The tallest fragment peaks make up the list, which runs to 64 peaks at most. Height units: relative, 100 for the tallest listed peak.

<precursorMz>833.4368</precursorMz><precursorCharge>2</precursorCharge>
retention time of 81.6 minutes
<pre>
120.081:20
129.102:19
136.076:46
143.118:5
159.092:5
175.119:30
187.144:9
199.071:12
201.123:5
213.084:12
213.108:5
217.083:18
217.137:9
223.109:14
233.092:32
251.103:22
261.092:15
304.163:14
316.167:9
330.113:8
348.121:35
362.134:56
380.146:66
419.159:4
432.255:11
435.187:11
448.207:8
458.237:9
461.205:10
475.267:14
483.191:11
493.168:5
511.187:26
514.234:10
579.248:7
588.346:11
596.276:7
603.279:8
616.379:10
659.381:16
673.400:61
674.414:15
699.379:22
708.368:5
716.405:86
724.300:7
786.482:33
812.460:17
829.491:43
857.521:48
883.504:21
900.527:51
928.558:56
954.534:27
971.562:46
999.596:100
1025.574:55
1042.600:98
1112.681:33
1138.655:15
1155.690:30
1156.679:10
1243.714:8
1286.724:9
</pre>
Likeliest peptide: YSEMIAAALGALK[Carbamyl]ER - probable
Calculated mass: 1664.8556 Da; Intensity explained: 65%; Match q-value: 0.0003; Measured neutral mass: 1664.859 Da
Fragment matches: y10 (1042.600), y6 (716.405), b3 (380.146), b3-H2O (362.134), y10-NH3 (1025.574), y8 (900.527), immonium Y (136.076), y9 (971.562), y7 (829.491), int SEM (348.121), b2-H2O (233.092), y1 (175.119), y11 (1155.690), y9-NH3 (954.534), b4 (511.187), y6-NH3 (699.379), b2 (251.103), y8-NH3 (883.504), int SE (217.083), y7-NH3 (812.460), y5 (659.381), y11-NH3 (1138.655), int EM (261.092), y3 (475.267), y2 (304.163), a2 (223.109), int SE-H2O (199.071), a4 (483.191), y4 (588.346), int SEMI (461.205), y3-NH3 (458.237), int MIA (316.167), y12 (1286.724), int SEM-H2O (330.113)

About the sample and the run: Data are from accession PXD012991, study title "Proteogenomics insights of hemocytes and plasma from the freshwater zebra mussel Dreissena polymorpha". Material from Dreissena polymorpha was analysed. Digestion was done with trypsin. The peptides were measured on Q Exactive.